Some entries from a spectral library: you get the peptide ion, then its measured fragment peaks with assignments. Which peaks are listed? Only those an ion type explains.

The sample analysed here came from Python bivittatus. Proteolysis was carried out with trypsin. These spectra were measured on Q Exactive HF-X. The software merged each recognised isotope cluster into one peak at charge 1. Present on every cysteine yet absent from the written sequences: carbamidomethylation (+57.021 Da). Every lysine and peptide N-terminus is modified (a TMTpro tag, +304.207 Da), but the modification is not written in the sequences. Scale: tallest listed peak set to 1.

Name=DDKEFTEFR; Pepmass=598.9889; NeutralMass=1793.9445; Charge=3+
	120.081 / 0.21 [imm(F)]
	158.092 / 0.08 [y1-NH3]
	175.119 / 0.28 [y1]
	305.161 / 0.08 [y2-NH3]
	305.215 / 0.11 [cleaved tag]
	322.188 / 0.61 [y2]
	420.242 / 0.12 [b1]
	535.269 / 0.12 [b2]
	699.346 / 0.12 [y5]
	1096.613 / 0.15 [b4]
	1243.682 / 0.09 [b5]
	1260.690 / 0.17 [y7]
	1375.718 / 0.13 [y8]
	1473.774 / 0.20 [b7]
	1794.952 / 1.00 [prec]
Conf.: very high